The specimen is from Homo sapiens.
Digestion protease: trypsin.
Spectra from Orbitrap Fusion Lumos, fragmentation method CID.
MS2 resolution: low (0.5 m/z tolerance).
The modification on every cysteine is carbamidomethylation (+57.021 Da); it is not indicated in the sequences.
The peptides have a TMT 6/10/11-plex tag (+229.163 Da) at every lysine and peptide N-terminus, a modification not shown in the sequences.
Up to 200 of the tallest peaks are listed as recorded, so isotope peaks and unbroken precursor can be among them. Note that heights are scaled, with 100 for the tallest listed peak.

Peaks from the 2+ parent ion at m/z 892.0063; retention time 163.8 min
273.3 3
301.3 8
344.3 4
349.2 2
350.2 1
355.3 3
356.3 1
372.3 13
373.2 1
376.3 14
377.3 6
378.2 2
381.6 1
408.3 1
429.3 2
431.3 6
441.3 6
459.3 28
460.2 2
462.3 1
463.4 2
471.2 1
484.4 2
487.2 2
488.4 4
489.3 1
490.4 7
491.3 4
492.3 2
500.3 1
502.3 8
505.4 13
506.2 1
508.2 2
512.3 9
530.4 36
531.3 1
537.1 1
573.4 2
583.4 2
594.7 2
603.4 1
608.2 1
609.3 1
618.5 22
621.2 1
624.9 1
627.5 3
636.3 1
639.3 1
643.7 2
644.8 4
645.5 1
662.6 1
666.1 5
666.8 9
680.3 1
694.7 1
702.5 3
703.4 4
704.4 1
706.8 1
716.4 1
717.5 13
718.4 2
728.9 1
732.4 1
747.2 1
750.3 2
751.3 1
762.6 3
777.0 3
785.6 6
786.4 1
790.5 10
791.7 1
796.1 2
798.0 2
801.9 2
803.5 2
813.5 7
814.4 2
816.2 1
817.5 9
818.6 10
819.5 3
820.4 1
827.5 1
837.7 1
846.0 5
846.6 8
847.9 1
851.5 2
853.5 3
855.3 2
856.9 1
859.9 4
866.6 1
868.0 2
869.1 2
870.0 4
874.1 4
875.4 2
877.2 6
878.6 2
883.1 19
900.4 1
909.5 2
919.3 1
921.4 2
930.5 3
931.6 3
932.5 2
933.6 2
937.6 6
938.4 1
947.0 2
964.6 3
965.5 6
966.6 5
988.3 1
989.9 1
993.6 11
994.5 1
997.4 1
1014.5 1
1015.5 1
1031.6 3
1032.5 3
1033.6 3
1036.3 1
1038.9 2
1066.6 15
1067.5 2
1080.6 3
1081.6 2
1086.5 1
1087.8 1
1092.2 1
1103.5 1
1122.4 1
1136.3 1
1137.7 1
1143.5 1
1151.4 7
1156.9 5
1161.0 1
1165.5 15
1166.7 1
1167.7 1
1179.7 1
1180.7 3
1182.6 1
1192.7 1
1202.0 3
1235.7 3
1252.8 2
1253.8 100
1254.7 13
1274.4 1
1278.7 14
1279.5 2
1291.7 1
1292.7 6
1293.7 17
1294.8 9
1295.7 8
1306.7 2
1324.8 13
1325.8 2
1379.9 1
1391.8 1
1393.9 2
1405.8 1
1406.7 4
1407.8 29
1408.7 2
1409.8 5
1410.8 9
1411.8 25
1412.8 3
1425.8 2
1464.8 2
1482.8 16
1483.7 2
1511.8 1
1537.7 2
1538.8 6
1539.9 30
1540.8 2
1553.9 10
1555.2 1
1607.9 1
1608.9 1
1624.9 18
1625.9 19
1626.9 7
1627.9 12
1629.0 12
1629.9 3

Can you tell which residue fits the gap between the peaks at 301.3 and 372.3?
Between the peaks lies a gap of 71.0, matching alanine (A), for which the residue mass is 71.0.

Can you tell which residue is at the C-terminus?
Residue: lysine (K).

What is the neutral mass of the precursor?
1781.998 Da, which is the difference m/z − 1.00728 multiplied by 2.

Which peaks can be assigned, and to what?
ion	m/z
y1 +K	376.3
y2 +E	505.4
y3 +L	618.5
y4 +V	717.5
y5 +E	846.6
y6 +F	993.6
y8 +PY	1253.8
y9 +A	1324.8
y10 +S	1411.8
y11 +A	1482.8
b1 +A	301.3
b2 +A	372.3
b3 +S	459.3
b4 +A	530.4
b6 +PY	790.5
b7 +F	937.6
b8 +E	1066.6
b9 +V	1165.5
b10 +L	1278.7
b11 +E	1407.8
y8-H2O	1235.7
y11-H2O	1464.8
b3-H2O	441.3
b4-H2O	512.3
a1	273.3
a2	344.3
a3	431.3
a4	502.3
precursor-H2O²⁺	883.1
b2 M+1	373.2
b3 M+1	460.2
y2 M+1	506.2
b4 M+1	531.3
y4 M+1	718.4
b6 M+1	791.7
y6 M+1	994.5
b8 M+1	1067.5
b9 M+1	1166.7
y8 M+1	1254.7
y9 M+1	1325.8
b11 M+1	1408.7
y10 M+1	1412.8
y11 M+1	1483.7

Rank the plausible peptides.
AASAPYFEVLEK
Est. probability: 99%